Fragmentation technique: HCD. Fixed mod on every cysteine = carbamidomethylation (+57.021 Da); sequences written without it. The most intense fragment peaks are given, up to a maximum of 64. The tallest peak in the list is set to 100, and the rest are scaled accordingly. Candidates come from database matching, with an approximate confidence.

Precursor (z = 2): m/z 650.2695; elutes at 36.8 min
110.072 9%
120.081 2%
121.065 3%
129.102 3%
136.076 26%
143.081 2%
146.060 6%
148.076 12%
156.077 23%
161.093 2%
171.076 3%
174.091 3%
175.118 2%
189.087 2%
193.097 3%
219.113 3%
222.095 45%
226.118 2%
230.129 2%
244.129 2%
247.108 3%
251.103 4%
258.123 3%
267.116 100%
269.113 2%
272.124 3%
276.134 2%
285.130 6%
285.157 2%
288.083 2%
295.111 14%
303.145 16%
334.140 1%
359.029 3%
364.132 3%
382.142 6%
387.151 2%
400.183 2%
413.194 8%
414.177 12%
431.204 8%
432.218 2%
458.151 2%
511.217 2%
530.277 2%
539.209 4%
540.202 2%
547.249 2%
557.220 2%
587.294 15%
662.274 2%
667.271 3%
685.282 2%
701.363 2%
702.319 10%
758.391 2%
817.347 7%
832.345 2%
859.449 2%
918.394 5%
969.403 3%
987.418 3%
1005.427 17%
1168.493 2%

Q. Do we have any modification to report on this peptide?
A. No modifications to list.

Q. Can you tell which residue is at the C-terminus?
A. Histidine (H)

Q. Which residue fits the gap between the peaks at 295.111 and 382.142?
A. The gap comes to 87.031. The residue that fits is serine (S), residue mass 87.032.

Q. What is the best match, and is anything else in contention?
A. MYSTDDGVQFH
P(correct): 0.99

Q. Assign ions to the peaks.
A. 110.07 is Imm-H; 120.08 is Imm-F; 136.08 is Imm-Y; 156.08 is y1; 161.09 is internal ST-CO; 171.08 is internal ST-H2O; 189.09 is internal ST; 251.10 is internal YS; 267.12 is a2; 272.12 is internal DGV; 276.13 is internal QF; 285.16 is internal GVQ; 288.08 is internal DDG; 295.11 is b2; 303.15 is y2; 364.13 is b3-H2O; 382.14 is b3; 387.15 is internal DDGV; 400.18 is internal DGVQ; 413.19 is y3-H2O; 414.18 is y3-NH3; 431.20 is y3; 530.28 is y4; 587.29 is y5; 702.32 is y6; 817.35 is y7; 918.39 is y8; 987.42 is y9-H2O; 1005.43 is y9; 1168.49 is y10

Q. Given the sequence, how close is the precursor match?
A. Theory gives m/z 650.2692; the error is then +0.5 ppm.